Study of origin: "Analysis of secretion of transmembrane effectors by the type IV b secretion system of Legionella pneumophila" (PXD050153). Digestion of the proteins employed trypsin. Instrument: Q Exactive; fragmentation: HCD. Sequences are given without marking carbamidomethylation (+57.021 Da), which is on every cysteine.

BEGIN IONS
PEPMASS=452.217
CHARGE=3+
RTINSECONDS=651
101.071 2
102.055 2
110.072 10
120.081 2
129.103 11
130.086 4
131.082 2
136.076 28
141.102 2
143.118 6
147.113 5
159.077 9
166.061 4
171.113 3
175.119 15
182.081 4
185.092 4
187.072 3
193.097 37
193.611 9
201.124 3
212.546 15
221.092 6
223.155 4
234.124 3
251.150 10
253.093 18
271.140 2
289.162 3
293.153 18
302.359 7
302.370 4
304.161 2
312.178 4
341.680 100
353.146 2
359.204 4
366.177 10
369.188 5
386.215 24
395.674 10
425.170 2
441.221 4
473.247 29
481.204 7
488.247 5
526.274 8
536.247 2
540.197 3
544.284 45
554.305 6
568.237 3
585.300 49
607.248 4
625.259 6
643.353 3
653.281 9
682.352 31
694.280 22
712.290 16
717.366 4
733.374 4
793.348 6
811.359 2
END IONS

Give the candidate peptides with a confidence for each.
DHLDSGSVASPNR
Confidence in the match: 99%

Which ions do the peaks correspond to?
110.072 Imm-H, 175.119 y(1), 193.611 y(3) 2+, 253.093 b(2), 289.162 y(2), 366.177 b(3), 369.188 y(3)-NH3, 386.215 y(3), 473.247 y(4), 481.204 b(4), 526.274 y(5)-H2O, 544.284 y(5), 568.237 b(5), 607.248 b(6)-H2O, 625.259 b(6), 643.353 y(6), 694.280 b(7)-H2O, 712.290 b(7), 793.348 b(8)-H2O, 811.359 b(8)

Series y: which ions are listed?
y1, y2, y3, y4, y5 and y6.